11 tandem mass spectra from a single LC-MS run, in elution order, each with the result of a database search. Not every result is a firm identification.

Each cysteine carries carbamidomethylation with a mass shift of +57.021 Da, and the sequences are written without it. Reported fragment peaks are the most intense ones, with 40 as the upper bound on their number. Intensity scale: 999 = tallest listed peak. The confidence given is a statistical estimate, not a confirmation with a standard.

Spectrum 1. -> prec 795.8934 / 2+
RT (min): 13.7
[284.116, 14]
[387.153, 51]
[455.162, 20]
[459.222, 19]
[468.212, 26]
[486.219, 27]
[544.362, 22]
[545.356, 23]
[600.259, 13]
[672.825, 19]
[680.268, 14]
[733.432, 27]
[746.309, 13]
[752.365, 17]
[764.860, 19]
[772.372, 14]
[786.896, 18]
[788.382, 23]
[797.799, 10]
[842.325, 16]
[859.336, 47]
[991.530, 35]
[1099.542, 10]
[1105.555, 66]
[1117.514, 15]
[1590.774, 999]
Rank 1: SPDSVNGSDSTAGLKR
Reliability: very likely, 90%
Labelled peaks: 387.153 [b(4)], 468.212 [b(5)-H2O], 486.219 [b(5)], 544.362 [y(5)], 600.259 [b(6)], 752.365 [y(15)^2], 786.896 [precursor-H2O^2], 842.325 [b(9)-NH3], 859.336 [b(9)], 991.530 [y(10)], 1105.555 [y(11)], 1590.774 [precursor]

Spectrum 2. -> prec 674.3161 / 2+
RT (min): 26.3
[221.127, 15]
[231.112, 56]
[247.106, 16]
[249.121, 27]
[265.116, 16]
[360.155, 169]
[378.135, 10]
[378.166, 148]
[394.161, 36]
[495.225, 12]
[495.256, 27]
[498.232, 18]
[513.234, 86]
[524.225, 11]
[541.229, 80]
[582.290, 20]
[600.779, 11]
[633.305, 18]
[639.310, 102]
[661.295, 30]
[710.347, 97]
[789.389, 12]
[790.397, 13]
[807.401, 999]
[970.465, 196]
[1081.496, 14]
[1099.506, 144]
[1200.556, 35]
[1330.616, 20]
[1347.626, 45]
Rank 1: FTEYPAGSGQYK
Reliability: near certain, 99%
Labelled peaks: 221.127 [a(2)], 231.112 [b(2)-H2O], 249.121 [b(2)], 360.155 [b(3)-H2O], 378.166 [b(3)], 394.161 [internal TEY], 495.256 [y(4)], 498.232 [internal PAGSGQ], 513.234 [a(4)], 541.229 [b(4)], 582.290 [y(5)], 600.779 [y(11)^2], 639.310 [y(6)], 710.347 [y(7)], 789.389 [y(8)-H2O], 807.401 [y(8)], 970.465 [y(9)], 1081.496 [y(10)-H2O], 1099.506 [y(10)], 1200.556 [y(11)], 1347.626 [precursor]

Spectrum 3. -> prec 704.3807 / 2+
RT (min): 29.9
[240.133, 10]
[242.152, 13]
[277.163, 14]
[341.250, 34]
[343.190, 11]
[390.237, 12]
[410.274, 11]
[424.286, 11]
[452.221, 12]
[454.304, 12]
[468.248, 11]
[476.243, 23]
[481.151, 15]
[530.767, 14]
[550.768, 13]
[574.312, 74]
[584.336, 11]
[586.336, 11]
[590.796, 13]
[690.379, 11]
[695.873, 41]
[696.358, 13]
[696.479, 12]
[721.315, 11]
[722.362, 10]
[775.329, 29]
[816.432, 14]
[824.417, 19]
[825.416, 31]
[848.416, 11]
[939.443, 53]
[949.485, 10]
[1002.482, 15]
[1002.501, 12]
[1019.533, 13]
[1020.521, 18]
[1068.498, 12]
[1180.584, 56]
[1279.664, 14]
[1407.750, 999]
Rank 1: KVLQDSYNALEK
Reliability: near certain, 99%
Labelled peaks: 341.250 [b(3)], 574.312 [y(5)], 584.336 [b(5)], 590.796 [y(10)^2], 695.873 [precursor-NH3^2], 816.432 [b(7)-H2O], 824.417 [y(7)], 939.443 [y(8)], 1002.482 [b(9)-NH3], 1019.533 [b(9)], 1180.584 [y(10)], 1279.664 [y(11)], 1407.750 [precursor]

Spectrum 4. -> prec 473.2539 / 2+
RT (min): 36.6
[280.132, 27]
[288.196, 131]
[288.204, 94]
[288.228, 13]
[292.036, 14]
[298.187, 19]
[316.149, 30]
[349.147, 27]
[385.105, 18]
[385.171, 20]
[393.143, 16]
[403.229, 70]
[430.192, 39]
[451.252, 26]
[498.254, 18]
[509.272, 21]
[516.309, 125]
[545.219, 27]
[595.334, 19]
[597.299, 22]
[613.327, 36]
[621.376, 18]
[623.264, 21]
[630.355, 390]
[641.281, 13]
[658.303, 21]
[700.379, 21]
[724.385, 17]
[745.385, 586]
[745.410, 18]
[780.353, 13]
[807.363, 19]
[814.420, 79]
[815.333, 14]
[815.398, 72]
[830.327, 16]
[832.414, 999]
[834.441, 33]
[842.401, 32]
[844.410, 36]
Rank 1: ISDNLDLR
Reliability: near certain, 99%
Labelled peaks: 288.204 [y(2)], 316.149 [b(3)], 403.229 [y(3)], 430.192 [b(4)], 516.309 [y(4)], 613.327 [y(5)-NH3], 630.355 [y(5)], 641.281 [b(6)-NH3], 658.303 [b(6)], 745.385 [y(6)], 832.414 [y(7)]

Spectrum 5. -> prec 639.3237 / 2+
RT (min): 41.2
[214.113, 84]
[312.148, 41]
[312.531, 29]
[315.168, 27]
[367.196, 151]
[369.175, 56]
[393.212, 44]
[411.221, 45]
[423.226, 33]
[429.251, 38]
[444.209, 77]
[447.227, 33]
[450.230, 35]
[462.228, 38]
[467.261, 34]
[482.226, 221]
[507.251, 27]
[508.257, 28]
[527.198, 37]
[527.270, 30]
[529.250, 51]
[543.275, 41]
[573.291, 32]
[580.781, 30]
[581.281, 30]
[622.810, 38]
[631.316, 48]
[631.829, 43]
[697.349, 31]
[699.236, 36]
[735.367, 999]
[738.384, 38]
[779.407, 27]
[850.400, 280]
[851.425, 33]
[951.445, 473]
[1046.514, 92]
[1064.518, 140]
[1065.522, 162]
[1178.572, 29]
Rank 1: VNLTDPGVN[Deamidated]GYK
Reliability: near certain, 99%
Labelled peaks: 367.196 [y(3)], 369.175 [internal DPGV], 411.221 [b(4)-NH3], 444.209 [internal NLTD], 482.226 [y(4)], 543.275 [b(5)], 580.781 [y(11)-H2O^2], 581.281 [y(11)-NH3^2], 697.349 [b(7)], 735.367 [y(7)], 779.407 [b(8)-NH3], 850.400 [y(8)], 951.445 [y(9)], 1046.514 [y(10)-H2O], 1064.518 [y(10)], 1065.522 [y(10) iso1], 1178.572 [y(11)]

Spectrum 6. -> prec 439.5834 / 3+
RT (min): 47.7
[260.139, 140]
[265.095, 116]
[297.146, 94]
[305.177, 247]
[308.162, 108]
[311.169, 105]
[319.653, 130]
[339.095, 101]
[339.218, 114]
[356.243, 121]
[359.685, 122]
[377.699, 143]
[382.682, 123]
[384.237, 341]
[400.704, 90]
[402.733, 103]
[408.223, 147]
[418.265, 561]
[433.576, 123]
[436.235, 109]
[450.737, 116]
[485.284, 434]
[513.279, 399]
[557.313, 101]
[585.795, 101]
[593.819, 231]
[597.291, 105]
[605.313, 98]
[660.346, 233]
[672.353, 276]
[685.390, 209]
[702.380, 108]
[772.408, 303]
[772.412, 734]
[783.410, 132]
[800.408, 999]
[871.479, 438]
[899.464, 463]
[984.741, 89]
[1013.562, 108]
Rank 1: IRNEFT[Dehydrated]GVLTGK
Reliability: very likely, 90%
Labelled peaks: 305.177 [y(3)], 356.243 [a(3)], 384.237 [b(3)], 400.704 [b(7)^2], 402.733 [y(8)^2], 418.265 [y(4)], 433.576 [precursor-H2O^3], 485.284 [a(4)], 513.279 [b(4)], 557.313 [b(10)^2], 593.819 [y(11)-NH3^2], 660.346 [b(5)], 772.408 [a(7)], 800.408 [b(7)], 871.479 [a(8)], 899.464 [b(8)]

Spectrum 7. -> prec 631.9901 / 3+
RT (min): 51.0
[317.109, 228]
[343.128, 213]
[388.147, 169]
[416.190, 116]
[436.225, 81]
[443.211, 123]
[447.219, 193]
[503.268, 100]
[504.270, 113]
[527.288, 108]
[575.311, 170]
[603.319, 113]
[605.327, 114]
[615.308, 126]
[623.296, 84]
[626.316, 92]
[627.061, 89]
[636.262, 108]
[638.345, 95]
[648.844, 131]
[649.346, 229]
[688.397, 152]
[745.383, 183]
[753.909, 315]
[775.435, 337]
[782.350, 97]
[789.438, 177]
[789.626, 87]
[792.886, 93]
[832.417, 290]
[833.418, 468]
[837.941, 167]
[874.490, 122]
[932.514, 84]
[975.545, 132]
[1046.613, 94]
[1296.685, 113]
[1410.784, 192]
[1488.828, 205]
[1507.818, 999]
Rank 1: SN[Deamidated]NAPISYATVSLKENGK
Reliability: toss-up, 60%
Next best: SNN[Deamidated]APISYATVSLKENGK [toss-up, 40%]
Labelled peaks under the best match: 317.109 [b(3)], 388.147 [b(4)], 447.219 [y(4)], 575.311 [y(5)], 605.327 [y(11)^2], 626.316 [precursor-NH3^3], 648.844 [y(12)^2], 688.397 [y(6)], 753.909 [y(14)^2], 775.435 [y(7)], 789.438 [y(15)^2], 837.941 [y(16)-NH3^2], 874.490 [y(8)], 975.545 [y(9)], 1296.685 [y(12)], 1488.828 [y(14)-H2O]

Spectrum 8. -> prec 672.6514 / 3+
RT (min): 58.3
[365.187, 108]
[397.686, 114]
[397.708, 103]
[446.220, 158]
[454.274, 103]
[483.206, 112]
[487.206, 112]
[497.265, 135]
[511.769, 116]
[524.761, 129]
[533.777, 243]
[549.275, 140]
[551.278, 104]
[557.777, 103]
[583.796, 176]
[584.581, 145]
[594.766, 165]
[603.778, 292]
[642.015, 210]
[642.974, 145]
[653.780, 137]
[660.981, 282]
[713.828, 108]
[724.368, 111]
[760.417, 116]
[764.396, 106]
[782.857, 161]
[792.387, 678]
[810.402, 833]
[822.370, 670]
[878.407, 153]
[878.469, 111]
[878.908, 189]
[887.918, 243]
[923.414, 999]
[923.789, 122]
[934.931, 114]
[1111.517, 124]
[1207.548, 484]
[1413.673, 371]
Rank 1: DKPIN[Deamidated]GPSPWTDNIDSMK
Reliability: very likely, 85%
Labelled peaks: 365.187 [y(3)], 603.778 [y(10)^2], 792.387 [b(8)-H2O], 810.402 [b(8)], 822.370 [y(7)], 878.407 [y(16)-NH3^2], 878.908 [y(16)-NH3^2 iso1], 923.414 [y(8)]

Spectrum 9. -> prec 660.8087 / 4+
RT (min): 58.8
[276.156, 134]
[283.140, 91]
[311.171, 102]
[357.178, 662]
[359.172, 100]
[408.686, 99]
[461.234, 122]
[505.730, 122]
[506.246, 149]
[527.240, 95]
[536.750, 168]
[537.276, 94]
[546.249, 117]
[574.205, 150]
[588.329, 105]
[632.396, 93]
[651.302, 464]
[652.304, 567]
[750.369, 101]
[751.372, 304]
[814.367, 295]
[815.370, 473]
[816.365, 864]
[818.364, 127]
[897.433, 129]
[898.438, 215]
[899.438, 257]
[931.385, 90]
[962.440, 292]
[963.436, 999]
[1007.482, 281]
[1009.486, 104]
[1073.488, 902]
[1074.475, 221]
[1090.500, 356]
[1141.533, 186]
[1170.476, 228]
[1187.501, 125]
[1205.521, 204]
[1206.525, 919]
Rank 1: DIEVRAYYNDPPDEDNFYLYK isolated at M+1
Reliability: toss-up, 40%
Labelled peaks: 546.249 [y(8)^2], 652.304 [y(10)^2], 815.370 [y(13)^2], 1073.488 [y(8)-H2O], 1074.475 [y(8)-NH3], 1141.533 [y(18)^2], 1206.525 [y(9)]

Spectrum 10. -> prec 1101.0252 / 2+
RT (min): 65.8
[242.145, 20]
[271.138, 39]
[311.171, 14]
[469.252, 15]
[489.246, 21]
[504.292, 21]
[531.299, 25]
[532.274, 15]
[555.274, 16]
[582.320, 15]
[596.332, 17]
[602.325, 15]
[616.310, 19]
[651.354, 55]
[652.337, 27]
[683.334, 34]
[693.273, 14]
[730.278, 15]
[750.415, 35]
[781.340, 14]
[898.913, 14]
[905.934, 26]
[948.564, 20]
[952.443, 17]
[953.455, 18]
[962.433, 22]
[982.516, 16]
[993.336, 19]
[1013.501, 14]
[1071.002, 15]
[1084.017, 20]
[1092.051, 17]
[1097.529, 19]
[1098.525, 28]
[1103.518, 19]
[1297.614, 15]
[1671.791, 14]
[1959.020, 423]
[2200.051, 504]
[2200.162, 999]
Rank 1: unidentified

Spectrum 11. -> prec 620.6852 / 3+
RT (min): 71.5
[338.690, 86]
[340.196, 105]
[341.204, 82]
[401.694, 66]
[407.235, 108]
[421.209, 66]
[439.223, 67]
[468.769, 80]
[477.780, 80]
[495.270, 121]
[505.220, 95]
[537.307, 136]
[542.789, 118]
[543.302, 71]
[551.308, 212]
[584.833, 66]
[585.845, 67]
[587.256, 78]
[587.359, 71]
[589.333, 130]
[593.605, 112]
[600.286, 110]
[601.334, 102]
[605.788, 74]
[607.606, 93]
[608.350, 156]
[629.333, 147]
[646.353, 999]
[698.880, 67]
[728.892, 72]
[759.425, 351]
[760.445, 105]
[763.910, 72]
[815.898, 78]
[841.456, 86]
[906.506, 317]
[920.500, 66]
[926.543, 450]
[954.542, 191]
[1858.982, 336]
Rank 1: PNKPIGSFIFLGQTGVGK
Reliability: very likely, 90%
Labelled peaks: 338.690 [b(7)-H2O^2], 340.196 [b(3)], 468.769 [b(9)-H2O^2], 477.780 [b(9)^2], 542.789 [b(10)-NH3^2], 551.308 [b(10)^2], 589.333 [y(6)], 629.333 [y(7)-NH3], 646.353 [y(7)], 841.456 [b(8)], 906.506 [y(9)], 926.543 [a(9)], 954.542 [b(9)]

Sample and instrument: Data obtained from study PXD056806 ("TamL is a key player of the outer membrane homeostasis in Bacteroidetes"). The sample originates from Flavobacterium johnsoniae. Sample conditions: medium: CYE medium. Digestion protease: trypsin. Instrument used: timsTOF Pro.